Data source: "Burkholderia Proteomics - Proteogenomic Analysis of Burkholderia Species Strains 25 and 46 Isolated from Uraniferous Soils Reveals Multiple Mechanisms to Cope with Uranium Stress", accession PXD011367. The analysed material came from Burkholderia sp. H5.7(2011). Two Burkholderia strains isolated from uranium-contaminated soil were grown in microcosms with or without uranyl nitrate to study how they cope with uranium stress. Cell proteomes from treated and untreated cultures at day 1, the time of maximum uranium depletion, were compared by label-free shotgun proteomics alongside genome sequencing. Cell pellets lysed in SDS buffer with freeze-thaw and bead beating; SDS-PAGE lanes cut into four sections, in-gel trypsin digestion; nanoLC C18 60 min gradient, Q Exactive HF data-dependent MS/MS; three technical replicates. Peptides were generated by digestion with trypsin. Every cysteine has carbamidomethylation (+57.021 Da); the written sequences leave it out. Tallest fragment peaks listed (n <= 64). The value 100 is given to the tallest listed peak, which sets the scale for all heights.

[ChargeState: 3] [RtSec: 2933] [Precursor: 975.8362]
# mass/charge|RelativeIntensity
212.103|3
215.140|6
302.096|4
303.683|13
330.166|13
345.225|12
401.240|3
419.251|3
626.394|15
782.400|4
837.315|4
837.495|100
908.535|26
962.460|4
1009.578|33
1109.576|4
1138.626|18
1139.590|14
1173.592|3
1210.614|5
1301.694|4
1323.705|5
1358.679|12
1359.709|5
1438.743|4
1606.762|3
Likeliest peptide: TIDVGADKPLEALDEGYETAPNPALGLR, probability 99%
PTMs: none; Molecular formula: C128H205N33O45; Error: +3.4 ppm; Matched intensity: 84%; Bonds covered: 13 of 27; Precursor neutral mass: 2924.487 Da
Peak assignments:
PN internal: 212.103
b2+: 215.140
DEG internal: 302.096
b3+: 330.166
y3+: 345.225
y8++: 419.251
y6+: 626.394
b8-H2O+: 782.400
y8+: 837.495
y9+: 908.535
y10+: 1009.578
y11+: 1138.626
b11+: 1139.590
b12+: 1210.614
y12+: 1301.694
b13+: 1323.705
b14+: 1438.743